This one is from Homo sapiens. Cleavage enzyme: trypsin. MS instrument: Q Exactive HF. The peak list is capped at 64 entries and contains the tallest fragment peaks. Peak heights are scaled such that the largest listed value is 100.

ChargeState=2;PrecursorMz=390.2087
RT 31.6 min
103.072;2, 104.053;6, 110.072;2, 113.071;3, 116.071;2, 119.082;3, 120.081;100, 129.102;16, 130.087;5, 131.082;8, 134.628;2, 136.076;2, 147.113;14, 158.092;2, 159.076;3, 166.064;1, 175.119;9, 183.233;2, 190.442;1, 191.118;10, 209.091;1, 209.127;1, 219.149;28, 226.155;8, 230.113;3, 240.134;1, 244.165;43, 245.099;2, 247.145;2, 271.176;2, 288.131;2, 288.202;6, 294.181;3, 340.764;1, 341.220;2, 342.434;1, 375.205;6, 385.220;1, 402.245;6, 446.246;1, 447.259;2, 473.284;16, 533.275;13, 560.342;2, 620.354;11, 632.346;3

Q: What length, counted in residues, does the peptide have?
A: 7 amino acid residues.

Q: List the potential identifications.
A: FVSAMPK
Conf.: almost certain

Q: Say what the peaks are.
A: Imm-F at 120.081 | y2 at 244.165 | a2 at 219.149 | y1-H2O at 129.102 | y1 at 147.113 | y5 at 533.275 | int. SA-CO at 131.082 | y2-H2O at 226.155 | Imm-M at 104.053 | y3 at 375.205 | y1-NH3 at 130.087 | int. SA at 159.076 | y6 at 632.346 | b2 at 247.145 | y4 at 446.246

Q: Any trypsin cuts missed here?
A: None were missed.

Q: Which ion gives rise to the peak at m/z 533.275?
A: Peak m/z 533.275 -> y5: the last 5 residues (SAMPK), charge 1+.

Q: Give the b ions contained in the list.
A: b2.

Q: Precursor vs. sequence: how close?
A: The theoretical m/z is 390.2096, which gives an error of -2.4 ppm.